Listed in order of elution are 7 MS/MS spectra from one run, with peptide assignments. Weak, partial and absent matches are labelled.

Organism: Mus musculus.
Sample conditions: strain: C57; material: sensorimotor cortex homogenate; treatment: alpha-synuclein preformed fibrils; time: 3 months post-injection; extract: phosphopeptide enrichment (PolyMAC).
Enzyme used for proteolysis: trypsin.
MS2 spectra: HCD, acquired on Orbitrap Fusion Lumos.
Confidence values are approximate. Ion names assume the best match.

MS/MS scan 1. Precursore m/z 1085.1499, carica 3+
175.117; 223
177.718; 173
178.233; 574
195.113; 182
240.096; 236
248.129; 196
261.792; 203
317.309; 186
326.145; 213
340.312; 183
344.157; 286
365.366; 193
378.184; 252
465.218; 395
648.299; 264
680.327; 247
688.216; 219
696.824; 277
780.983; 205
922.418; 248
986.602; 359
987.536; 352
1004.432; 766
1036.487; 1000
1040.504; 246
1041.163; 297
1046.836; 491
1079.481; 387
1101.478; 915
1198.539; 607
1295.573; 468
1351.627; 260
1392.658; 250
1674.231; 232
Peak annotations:
378.18: y_3+
465.22: y_4+
1004.43: y_9+
1101.48: y_10+
1198.54: y_11+
1295.57: y_12+
648.30: y_12++
1392.66: y_13+
696.82: y_13++
1036.49: y_19++
344.16: b_3+
240.10: b_2-NH3+
326.15: b_3-H2O+
195.11: internal PP
Interpretation: QQSQPTKESS(+79.97)PPREEAPPPPPPTEDSC(+57.02)AK with an M+1 precursor [tentative, 50%]; QQSQPTKES(+79.97)SPPREEAPPPPPPTEDSC(+57.02)AK with an M+1 precursor [speculative, 10%]; QQSQPT(+79.97)KESSPPREEAPPPPPPTEDSC(+57.02)AK with an M+1 precursor [speculative, 10%]; QQSQ(+0.98)PT(+79.97)KESSPPREEAPPPPPPTEDSC(+57.02)AK [speculative, 10%]

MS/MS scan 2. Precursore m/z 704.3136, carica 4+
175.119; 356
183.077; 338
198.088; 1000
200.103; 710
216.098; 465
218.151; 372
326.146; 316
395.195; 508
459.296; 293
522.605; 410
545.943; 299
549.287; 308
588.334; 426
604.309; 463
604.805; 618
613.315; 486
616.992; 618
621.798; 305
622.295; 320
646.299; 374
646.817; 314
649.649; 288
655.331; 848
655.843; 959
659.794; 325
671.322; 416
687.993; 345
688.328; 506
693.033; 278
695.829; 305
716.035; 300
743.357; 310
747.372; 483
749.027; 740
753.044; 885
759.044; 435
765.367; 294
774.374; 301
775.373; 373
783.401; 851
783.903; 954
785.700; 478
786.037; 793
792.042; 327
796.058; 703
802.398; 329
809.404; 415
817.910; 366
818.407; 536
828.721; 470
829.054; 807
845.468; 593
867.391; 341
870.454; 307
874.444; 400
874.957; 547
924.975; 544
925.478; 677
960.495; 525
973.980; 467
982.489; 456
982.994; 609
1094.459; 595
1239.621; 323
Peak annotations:
218.15: y_2+
459.30: y_4+
588.33: y_5+
845.47: y_7+
960.50: y_8+
549.29: y_9++
613.32: y_10++
783.40: y_13++
522.61: y_13+++
973.98: y_16++
649.65: y_16+++
687.99: y_17+++
216.10: b_3+
604.31: y_10-H2O++
604.81: y_10-NH3++
817.91: y_14-H2O++
818.41: y_14-NH3++
874.44: y_15-H2O++
874.96: y_15-NH3++
924.98: y_16-H3PO4++
982.49: y_17-H3PO4++
198.09: b_3-H2O+
326.15: b_4-H2O+
688.33: y_17+++ iso1
783.90: y_13++ iso1
925.48: y_16-H3PO4++ iso1
982.99: y_17-H3PO4++ iso1
Interpretation: GSAQES(+79.97)LDT(+79.97)ISPKN(+0.98)QHDEKELQAK [fair, 70%]; GSAQES(+79.97)LDT(+79.97)ISPKNQ(+0.98)HDEKELQAK [speculative, 10%]

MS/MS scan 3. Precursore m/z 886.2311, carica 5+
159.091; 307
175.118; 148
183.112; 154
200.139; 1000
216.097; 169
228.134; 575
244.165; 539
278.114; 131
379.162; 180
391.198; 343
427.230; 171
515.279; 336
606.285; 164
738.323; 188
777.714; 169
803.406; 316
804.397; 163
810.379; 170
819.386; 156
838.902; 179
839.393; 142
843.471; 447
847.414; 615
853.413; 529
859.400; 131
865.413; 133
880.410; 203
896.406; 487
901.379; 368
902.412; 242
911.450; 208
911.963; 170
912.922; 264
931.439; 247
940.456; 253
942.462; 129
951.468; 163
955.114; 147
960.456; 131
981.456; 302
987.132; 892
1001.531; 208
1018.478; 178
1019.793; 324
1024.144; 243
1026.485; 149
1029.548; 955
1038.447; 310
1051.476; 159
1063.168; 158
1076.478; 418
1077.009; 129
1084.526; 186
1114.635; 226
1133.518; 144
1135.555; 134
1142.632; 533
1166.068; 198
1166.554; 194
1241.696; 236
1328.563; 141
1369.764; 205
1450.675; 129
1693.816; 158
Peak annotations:
175.12: y_1+
1076.48: y_10+
1328.56: y_12+
912.92: y_16++
865.41: y_24+++
1019.79: y_29+++
843.47: b_7+
1029.55: b_8+
515.28: b_8++
1142.63: b_9+
1241.70: b_10+
1369.76: b_11+
1114.64: a_9+
216.10: internal GAS
228.13: internal GAV
159.09: imm(W)
Interpretation: LIRPEYAWIVQPAS(+79.97)GAVSDRPGASPKRN(+0.98)HDGEC(+57.02)TAAPTNR with an M+1 precursor [tentative, 50%]; LIRPEYAWIVQPASGAVSDRPGAS(+79.97)PKRNHDGEC(+57.02)TAAPTNR with an M+2 precursor [speculative, 20%]; LIRPEYAWIVQPAS(+79.97)GAVSDRPGASPKRNHDGEC(+57.02)TAAPTNR with an M+2 precursor [speculative, 10%]; LIRPEYAWIVQPASGAVS(+79.97)DRPGASPKRNHDGEC(+57.02)TAAPTNR with an M+2 precursor [speculative, 5%]

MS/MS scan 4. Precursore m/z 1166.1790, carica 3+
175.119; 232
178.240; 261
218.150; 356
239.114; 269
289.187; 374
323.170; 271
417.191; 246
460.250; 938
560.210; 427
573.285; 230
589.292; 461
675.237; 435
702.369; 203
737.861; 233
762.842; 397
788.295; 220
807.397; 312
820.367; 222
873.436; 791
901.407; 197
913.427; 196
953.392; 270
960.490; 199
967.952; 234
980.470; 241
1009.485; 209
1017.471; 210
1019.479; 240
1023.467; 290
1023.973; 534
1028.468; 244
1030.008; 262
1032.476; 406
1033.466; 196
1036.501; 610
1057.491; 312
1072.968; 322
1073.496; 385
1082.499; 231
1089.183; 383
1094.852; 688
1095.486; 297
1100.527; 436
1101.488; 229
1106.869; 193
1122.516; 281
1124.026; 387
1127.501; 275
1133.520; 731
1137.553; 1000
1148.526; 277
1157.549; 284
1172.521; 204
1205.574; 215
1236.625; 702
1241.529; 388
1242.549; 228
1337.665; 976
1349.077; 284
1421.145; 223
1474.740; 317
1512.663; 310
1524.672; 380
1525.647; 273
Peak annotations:
218.15: y_2+
289.19: y_3+
460.25: y_5+
589.29: y_6+
702.37: y_7+
873.44: y_9+
1036.50: y_10+
1137.55: y_11+
1236.63: y_12+
1337.67: y_13+
1474.74: y_14+
737.86: y_14++
560.21: b_5+
675.24: b_6+
901.41: b_8+
1057.49: b_9+
1019.48: y_10-NH3+
980.47: y_19-H3PO4++
1030.01: y_20-H3PO4++
1127.50: y_21-H2O++
239.11: internal TH
Interpretation: YSGHDDLIRS(+79.97)DVS(+79.97)DISTHTVTYGNIEGNAAK with an M+1 precursor [fair, 65%]; YSGHDDLIRS(+79.97)DVSDIS(+79.97)THTVTYGNIEGNAAK with an M+1 precursor [speculative, 30%]
The fragments leave the site open.

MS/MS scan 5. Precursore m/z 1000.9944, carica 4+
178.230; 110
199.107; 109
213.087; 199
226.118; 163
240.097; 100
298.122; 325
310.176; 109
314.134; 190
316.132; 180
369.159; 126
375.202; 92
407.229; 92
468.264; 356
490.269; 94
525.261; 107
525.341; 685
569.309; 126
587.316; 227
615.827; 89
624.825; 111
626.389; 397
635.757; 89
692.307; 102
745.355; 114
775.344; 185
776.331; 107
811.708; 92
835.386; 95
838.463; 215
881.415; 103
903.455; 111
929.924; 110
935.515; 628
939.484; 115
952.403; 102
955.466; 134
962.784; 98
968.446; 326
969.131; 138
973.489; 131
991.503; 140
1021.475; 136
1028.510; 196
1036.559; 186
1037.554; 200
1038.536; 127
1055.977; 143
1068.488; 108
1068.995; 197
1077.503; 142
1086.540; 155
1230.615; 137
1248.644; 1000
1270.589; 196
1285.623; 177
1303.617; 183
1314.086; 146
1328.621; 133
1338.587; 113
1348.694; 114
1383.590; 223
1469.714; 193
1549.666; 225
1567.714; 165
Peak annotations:
525.34: y_5+
626.39: y_6+
838.46: y_8+
935.52: y_9+
468.26: y_9++
1036.56: y_10+
1248.64: y_12+
624.83: y_12++
1383.59: b_12+
692.31: b_12++
929.92: b_17++
1077.50: b_20++
1270.59: b_24++
1230.62: y_12-H2O+
615.83: y_12-H2O++
1285.62: b_12-H3PO4+
1469.71: b_14-H3PO4+
1549.67: b_14-H2O+
775.34: b_14-H2O++
1028.51: b_20-H3PO4++
1068.49: b_20-H2O++
1069.00: b_20-NH3++
199.11: internal PT
213.09: internal DP
226.12: internal PQ
298.12: internal PMS-H2O
314.13: internal PDT
316.13: internal PMS
490.27: internal PPPPT
587.32: internal PPPPPT
1037.55: y_10+ iso1
Interpretation: IPQEPRPS(+79.97)PEGDPSPPPPPTPMSALVPDTPPDTPPALK with an M+1 precursor [good, 90%]
Order taken from the database: I1-D12, P13-P17, P18-T20, P21-A24, L25-V26, P27-D28, P31-D32, P34-K38

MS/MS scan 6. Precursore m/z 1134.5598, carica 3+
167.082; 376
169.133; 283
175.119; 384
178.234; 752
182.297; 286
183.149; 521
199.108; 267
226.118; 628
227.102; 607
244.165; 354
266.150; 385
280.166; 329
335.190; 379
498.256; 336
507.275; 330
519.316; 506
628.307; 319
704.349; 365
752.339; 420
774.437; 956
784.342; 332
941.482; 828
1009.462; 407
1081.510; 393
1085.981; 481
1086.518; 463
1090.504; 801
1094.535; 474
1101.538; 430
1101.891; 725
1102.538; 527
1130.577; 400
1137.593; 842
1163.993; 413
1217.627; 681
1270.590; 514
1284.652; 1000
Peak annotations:
335.19: y_3+
519.32: y_5+
774.44: y_8+
1130.58: y_11+
1217.63: y_12+
941.48: b_9+
1137.59: b_11+
1284.65: b_12+
1101.54: p-H3PO4+++
Interpretation: VSEGPRPFAPVFFQS(+79.97)DDKVSLQDPSALATSK with an M+1 precursor [tentative, 55%]

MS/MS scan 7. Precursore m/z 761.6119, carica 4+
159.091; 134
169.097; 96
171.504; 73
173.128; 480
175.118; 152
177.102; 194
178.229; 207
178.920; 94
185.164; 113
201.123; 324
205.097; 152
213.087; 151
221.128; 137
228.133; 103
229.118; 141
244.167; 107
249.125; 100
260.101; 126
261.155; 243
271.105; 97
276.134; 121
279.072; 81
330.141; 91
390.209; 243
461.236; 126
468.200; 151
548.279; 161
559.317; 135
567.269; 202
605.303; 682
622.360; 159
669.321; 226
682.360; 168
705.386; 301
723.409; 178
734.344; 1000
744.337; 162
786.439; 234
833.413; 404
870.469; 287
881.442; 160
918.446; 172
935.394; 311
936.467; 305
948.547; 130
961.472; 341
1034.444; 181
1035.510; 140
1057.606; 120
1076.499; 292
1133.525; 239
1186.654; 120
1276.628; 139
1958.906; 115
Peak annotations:
175.12: y_1+
390.21: y_4+
548.28: y_6+
605.30: y_7+
734.34: y_8+
833.41: y_9+
961.47: y_11+
1076.50: y_12+
1276.63: y_14+
935.39: b_9+
1133.53: b_11+
669.32: b_7-H3PO4+
169.10: internal PA
173.13: internal SL-CO
201.12: internal SL
221.13: internal TF-CO
228.13: internal GAV
229.12: internal VE
249.13: internal TF
Interpretation: S(+79.97)PSQSSLPAVVVETFSATVN(+0.98)GAVEGSAGTGR [good, 90%]
Order taken from the database: S1-A9, V12-A17, T18-V19, G21-A22, S26-A27, G28-G30